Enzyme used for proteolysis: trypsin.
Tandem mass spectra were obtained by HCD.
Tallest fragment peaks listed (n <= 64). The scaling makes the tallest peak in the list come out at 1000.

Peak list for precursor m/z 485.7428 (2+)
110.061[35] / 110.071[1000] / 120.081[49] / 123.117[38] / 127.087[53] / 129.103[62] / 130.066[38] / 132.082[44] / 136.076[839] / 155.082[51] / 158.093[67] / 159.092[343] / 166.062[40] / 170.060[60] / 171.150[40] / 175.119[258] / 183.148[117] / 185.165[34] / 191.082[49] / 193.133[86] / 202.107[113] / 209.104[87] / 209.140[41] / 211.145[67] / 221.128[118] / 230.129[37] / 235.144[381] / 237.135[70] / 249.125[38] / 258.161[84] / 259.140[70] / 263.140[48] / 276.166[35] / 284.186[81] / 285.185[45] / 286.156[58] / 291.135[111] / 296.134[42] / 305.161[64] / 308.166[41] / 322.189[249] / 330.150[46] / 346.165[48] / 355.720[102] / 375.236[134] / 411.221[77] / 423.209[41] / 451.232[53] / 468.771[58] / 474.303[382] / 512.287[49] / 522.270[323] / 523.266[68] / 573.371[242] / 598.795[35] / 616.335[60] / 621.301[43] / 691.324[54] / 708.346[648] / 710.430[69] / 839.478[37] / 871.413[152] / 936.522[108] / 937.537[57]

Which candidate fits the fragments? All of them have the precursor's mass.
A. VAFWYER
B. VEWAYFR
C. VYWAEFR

C

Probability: 99%
Fragment matches: imm. F 120.08, imm. Y 136.08, y1-NH3+ 158.09, imm. W 159.09, y1+ 175.12, a2+ 235.14, b2+ 263.14, y2-NH3+ 305.16, y2+ 322.19, y5-NH3++ 346.17, y3+ 451.23, y4+ 522.27, y5-NH3+ 691.32, y5+ 708.35, y6+ 871.41